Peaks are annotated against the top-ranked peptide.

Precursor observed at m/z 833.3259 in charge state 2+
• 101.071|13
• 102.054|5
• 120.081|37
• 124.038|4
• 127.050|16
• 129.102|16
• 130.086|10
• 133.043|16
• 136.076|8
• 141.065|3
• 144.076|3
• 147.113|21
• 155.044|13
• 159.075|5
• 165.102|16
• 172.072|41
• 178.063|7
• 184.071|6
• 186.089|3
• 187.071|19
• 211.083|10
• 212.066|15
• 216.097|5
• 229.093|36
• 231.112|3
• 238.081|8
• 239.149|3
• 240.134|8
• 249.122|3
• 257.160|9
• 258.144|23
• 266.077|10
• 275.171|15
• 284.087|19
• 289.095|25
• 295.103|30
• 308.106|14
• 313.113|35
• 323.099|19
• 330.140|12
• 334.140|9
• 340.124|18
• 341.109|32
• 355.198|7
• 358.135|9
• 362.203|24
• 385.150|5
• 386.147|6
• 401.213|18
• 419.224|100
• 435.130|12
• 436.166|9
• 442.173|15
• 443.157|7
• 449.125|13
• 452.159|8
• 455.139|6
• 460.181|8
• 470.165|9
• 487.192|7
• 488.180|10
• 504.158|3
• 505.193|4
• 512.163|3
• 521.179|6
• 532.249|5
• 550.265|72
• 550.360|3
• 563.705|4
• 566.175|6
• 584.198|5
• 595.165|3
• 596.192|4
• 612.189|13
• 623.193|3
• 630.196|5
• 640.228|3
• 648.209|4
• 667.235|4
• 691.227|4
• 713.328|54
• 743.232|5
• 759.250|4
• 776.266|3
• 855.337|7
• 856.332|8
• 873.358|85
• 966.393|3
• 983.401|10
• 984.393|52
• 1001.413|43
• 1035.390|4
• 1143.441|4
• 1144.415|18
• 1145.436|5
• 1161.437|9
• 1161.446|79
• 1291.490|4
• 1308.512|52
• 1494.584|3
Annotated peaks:
* 147.113 = y1 +K
* 275.171 = y2 +Q
* 362.203 = y3 +S
* 419.224 = y4 +G
* 550.265 = y5 +M
* 713.328 = y6 +Y
* 873.358 = y7 +C(cam)
* 1001.413 = y8 +Q
* 1161.446 = y9 +C(cam)
* 1308.512 = y10 +F
* 1494.584 = y12 +GE
* 172.072 = b2 +GN
* 229.093 = b3 +G
* 358.135 = b4 +E
* 129.102 = y1-H2O
* 130.086 = y1-NH3
* 257.160 = y2-H2O
* 258.144 = y2-NH3
* 401.213 = y4-H2O
* 532.249 = y5-H2O
* 856.332 = y7-NH3
* 983.401 = y8-H2O
* 984.393 = y8-NH3
* 1143.441 = y9-H2O
* 1144.415 = y9-NH3
* 1291.490 = y10-NH3
* 155.044 = b2-NH3
* 211.083 = b3-H2O
* 212.066 = b3-NH3
* 340.124 = b4-H2O
* 341.109 = b4-NH3
* 487.192 = b5-H2O
* 488.180 = b5-NH3
* 648.209 = b6-NH3
* 776.266 = b7-NH3
* 144.076 = a2
* 330.140 = a4
* 159.075 = internal GE-CO
* 187.071 = internal GE
* 216.097 = internal SQ
* 289.095 = internal C(cam)Q
* 308.106 = internal FC(cam)
* 334.140 = internal GEF
* 436.166 = internal FC(cam)Q
* 449.125 = internal C(cam)QC(cam)
* 452.159 = internal QC(cam)Y
* 455.139 = internal C(cam)YM
* 512.163 = internal C(cam)YMG
* 596.192 = internal FC(cam)QC(cam)
* 612.189 = internal C(cam)QC(cam)Y
* 101.071 = imm. Q
* 102.054 = imm. E
* 120.081 = imm. F
* 133.043 = imm. C(cam)
* 136.076 = imm. Y
Candidates, best first:
  GNGEFC(cam)QC(cam)YMGSQK [0.99]
Formula: C67H100N20O24S3 | Calculated monoisotopic mass: 1664.6381 Da | Precursor mass error: -0.5 ppm | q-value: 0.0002 | Residues the ladder does not order: G1-N2

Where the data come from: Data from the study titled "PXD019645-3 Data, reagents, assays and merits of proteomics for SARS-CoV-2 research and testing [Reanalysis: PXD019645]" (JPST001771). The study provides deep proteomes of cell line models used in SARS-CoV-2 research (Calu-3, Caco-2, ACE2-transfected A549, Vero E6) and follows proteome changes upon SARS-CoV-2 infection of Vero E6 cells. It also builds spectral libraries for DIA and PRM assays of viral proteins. The sample: material: cells. The sample was digested using trypsin. Instrument used: Orbitrap Fusion Lumos.